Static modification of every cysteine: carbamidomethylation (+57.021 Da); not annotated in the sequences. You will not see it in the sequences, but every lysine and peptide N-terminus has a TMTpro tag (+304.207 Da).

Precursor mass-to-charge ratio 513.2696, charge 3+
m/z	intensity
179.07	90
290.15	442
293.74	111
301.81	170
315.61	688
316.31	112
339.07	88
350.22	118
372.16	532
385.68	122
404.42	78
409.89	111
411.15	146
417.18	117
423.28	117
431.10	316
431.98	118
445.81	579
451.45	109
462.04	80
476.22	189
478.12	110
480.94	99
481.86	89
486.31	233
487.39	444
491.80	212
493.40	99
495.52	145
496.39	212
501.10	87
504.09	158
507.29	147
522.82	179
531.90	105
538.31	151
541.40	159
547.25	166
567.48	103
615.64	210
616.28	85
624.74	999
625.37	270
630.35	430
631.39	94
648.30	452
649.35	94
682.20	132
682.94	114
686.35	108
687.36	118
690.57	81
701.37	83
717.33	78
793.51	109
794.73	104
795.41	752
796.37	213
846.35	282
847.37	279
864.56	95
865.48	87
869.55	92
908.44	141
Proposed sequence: STHIFTAADDR [0.99]
Formula: C60[13C]7H105N17[15N]2O22 | Theoretical neutral mass: 1536.7857 Da | Bond coverage: 8 of 10 | Taxon: Homo sapiens | Order not fixed by the main ion series: S1-T2, D10-R11
Peak assignments:
179.07	90	unassigned
290.15	442	y2
293.74	111	unassigned
301.81	170	unassigned
315.61	688	b3^2+ or y6-H2O^2+
316.31	112	unassigned
339.07	88	unassigned
350.22	118	unassigned
372.16	532	b4^2+
385.68	122	unassigned
404.42	78	unassigned
409.89	111	unassigned
411.15	146	unassigned
417.18	117	unassigned
423.28	117	unassigned
431.10	316	unassigned
431.98	118	unassigned
445.81	579	b5^2+
451.45	109	unassigned
462.04	80	unassigned
476.22	189	y4
478.12	110	unassigned
480.94	99	unassigned
481.86	89	unassigned
486.31	233	unassigned
487.39	444	b6-H2O^2+
491.80	212	unassigned
493.40	99	b2
495.52	145	unassigned
496.39	212	b6^2+
501.10	87	unassigned
504.09	158	unassigned
507.29	147	precursor-H2O^3+
522.82	179	unassigned
531.90	105	b7^2+
538.31	151	unassigned
541.40	159	unassigned
547.25	166	y5
567.48	103	b8^2+
615.64	210	unassigned
616.28	85	unassigned
624.74	999	b9^2+
625.37	270	unassigned
630.35	430	b3
631.39	94	b3 M+1
648.30	452	y6
649.35	94	y6 M+1
682.20	132	unassigned
682.94	114	unassigned
686.35	108	unassigned
687.36	118	unassigned
690.57	81	unassigned
701.37	83	unassigned
717.33	78	unassigned
793.51	109	unassigned
794.73	104	unassigned
795.41	752	y7
796.37	213	y7 M+1
846.35	282	unassigned
847.37	279	unassigned
864.56	95	unassigned
865.48	87	unassigned
869.55	92	unassigned
908.44	141	y8

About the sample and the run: Organism(s): Homo sapiens. Recorded for this sample: material: retina (macular punch inferior to fovea); mixed in multiplex: post-mortem interval 12 h and 18 h, 7 donors; fraction: high pH fraction 21% acetonitrile. The peptides result from digestion with trypsin. Fragmentation was carried out by CID, with Orbitrap Eclipse as the instrument. Expect fragment mass errors of up to 0.5 m/z.